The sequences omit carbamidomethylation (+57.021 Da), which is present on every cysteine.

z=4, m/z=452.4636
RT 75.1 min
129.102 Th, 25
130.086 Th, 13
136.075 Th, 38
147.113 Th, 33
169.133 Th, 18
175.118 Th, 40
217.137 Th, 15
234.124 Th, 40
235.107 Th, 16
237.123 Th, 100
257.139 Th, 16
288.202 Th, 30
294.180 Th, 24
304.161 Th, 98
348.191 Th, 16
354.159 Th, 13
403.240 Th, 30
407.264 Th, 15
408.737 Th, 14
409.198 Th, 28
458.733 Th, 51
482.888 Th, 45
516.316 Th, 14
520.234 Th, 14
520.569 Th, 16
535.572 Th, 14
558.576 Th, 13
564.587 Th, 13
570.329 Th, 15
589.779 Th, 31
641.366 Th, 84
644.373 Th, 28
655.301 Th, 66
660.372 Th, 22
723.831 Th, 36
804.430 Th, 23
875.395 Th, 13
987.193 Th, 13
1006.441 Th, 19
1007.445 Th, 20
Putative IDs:
1. VNFHMFDVGGQRDER (0.99)
Modified residues: none | Precursor error: -0.8 ppm | Matched intensity: 34% | Bonds covered: 7 of 14 | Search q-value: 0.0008 | Measured neutral mass: 1805.825 Da
Explained peaks: 175.118 y1; 304.161 y2; 409.198 y7 2+; 458.733 y8 2+; 482.888 y12 3+; 589.779 y10 2+; 655.301 y11 2+; 723.831 y12 2+

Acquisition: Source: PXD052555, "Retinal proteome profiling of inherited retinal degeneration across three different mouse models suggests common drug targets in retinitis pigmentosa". The sample was prepared from Mus musculus. Retinal proteomes of inherited retinal degeneration mouse models were compared with age- and sex-matched wild-type mice to find shared disease pathways and possible drug targets in retinitis pigmentosa. This set holds the rd10 cohort reared in darkness to postnatal day 28, then moved to cyclic light and sampled at postnatal day 38, with 6 rd10 and 6 wild-type retinas analysed by data-dependent acquisition. Sample conditions: material: retina; genotype: wild type; health: healthy; time: postnatal day 38; setting: dark rearing to postnatal day 28, then cyclic light rearing for 9 days; sex: female. Digestion was done with trypsin. Tandem mass spectra were obtained on Q Exactive by means of HCD fragmentation.